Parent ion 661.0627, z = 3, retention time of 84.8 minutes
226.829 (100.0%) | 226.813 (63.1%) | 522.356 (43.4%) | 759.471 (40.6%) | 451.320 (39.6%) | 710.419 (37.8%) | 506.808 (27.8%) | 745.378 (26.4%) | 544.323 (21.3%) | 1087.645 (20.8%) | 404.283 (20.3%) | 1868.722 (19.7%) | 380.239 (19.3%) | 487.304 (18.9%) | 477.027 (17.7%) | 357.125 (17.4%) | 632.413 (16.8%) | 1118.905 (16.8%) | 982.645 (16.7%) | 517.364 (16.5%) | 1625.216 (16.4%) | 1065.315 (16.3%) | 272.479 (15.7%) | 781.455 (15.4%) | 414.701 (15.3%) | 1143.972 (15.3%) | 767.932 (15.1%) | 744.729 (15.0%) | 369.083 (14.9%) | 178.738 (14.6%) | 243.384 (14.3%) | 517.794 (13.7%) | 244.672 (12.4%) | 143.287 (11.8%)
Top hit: [+304.2071]-VINQLTGGLAGMAK[+304.2071] - 0.99
Modifications: a TMTpro tag on the N-terminus and a TMTpro tag on K14
Molecular formula: C75[13C]14H155N19[15N]4O24S
Mass error: -1.2 ppm
Intensity explained: 29%
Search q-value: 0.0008
Neutral mass: 1980.166 Da
Order not fixed by the main ion series: N3-Q4, L5-G8, G11-M12
Peaks accounted for: y2 at 522.356, b4 at 759.471, y1 at 451.320, y4 at 710.419, b8 at 1087.645, b1 at 404.283, b2 at 517.364, y5 at 781.455

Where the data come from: Proteolytic enzyme: trypsin. Source instrument: Orbitrap Fusion Lumos.